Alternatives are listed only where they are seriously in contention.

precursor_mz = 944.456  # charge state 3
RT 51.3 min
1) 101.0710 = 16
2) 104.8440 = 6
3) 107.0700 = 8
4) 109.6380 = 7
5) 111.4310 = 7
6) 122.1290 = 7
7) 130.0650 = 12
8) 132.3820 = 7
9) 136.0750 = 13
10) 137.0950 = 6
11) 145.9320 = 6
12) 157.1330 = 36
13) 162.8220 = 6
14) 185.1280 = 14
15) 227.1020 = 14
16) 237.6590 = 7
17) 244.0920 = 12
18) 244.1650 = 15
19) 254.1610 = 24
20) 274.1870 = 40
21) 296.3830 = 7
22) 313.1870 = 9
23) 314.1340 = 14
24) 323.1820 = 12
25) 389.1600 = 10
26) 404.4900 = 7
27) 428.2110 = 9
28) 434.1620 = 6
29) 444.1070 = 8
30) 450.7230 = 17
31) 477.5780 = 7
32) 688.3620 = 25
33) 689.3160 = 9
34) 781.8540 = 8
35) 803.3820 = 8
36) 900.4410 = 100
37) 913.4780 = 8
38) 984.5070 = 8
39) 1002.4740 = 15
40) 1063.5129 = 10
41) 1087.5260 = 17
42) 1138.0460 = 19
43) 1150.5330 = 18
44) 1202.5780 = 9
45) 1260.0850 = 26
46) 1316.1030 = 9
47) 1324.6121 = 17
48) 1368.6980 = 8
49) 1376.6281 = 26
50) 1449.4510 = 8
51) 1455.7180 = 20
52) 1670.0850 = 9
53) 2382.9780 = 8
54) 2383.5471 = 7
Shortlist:
1) AIQDETGIRPTWSPESYPDAVEDVR (prob. 99%)
Molecular formula: C123H187N33O44 | Calculated monoisotopic mass: 2830.3410 Da | Bond coverage: 15 of 24 | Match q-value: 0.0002 | Protein match: Beta-carbonic anhydrase 1 (mtcA1, P9WPJ7) | Location: 104-128 | Residues the ladder does not order: A1-I2, G7-I8, P10-W12, P14-E15, A20-D23, V24-R25
Fragment ions:
274.19,y2 +VR
688.36,y6
803.38,y7 +D
900.44,y8 +P
450.72,y8++
1063.51,y9 +Y
1150.53,y10 +S
1376.63,y12 +PE
1002.47,y17++
1087.53,y19++ +GI
1138.05,y20++ +T
1202.58,y21++ +E
1260.09,y22++ +D
185.13,b2 +AI
313.19,b3 +Q
428.21,b4 +D
984.51,b9
1368.70,b12 +PTW
1455.72,b13 +S
157.13,a2
227.10,internal PE
244.09,internal QD
254.16,internal RP
314.13,internal SPE
101.07,Imm-Q
136.08,Imm-Y

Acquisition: The study's record names Homo sapiens and Mycobacterium tuberculosis H37Rv. Experimental condition: material: exhaled breath condensate; extract: total protein, trypsin digest. The peptides result from digestion with trypsin. Instrument for these spectra: Q Exactive HF-X.